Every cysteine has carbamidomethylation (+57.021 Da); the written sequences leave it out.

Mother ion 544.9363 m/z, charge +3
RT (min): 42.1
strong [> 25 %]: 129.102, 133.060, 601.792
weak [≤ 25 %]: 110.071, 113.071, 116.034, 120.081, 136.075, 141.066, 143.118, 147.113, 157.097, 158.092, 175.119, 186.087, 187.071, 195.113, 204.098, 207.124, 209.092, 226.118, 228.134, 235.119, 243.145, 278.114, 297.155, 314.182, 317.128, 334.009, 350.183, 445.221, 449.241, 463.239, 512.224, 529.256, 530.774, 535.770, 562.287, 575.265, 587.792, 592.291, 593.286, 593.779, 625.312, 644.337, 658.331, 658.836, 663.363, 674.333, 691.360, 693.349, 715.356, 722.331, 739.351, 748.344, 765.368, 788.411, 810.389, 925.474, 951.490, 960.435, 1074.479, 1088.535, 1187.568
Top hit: KNAMFVPHYNLNAN
Confidence: 0.99
Other contenders: none
Mods: none | Formula: C73H109N21O20S | Monoisotopic mass: 1631.7878 Da | Explained intensity: 70% | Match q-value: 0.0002 | Measured neutral mass: 1631.787 Da | Stretches of unproven order: K1-N2
Peaks accounted for: y1 at 133.06, y2 at 204.10, b2 at 243.15, b3 at 314.18, b4 at 445.22, b5 at 592.29, b6 at 691.36, b7 at 788.41, b8 at 925.47, b8 2+ at 463.24, b9 at 1088.54, b10 2+ at 601.79, b11 2+ at 658.33, b12 2+ at 715.36, y1-NH3 at 116.03, y2-H2O at 186.09, y2-NH3 at 187.07, b2-NH3 at 226.12, b2-H2O 2+ at 113.07, b3-NH3 at 297.16, b5-NH3 at 575.27, b6-NH3 at 674.33, b9-H2O 2+ at 535.77, a6 at 663.36, internal-PH-CO at 207.12, internal-NL at 228.13, internal-PH at 235.12, internal-YN at 278.11, internal-NAM at 317.13, internal-PHYN at 512.22, internal-PHYNL at 625.31, internal-PHYNLN at 739.35, immonium H at 110.07, immonium F at 120.08, immonium Y at 136.08, b11 2+ 13C at 658.84

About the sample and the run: Recorded for this sample: organism: Glycine max; material: soybean protein isolate; extract: alkaline extraction, acid precipitation, soluble at pH 7.2, ultrafiltration 3 kDa. Digestion: trypsin. These are HCD spectra acquired on Orbitrap Exploris 480.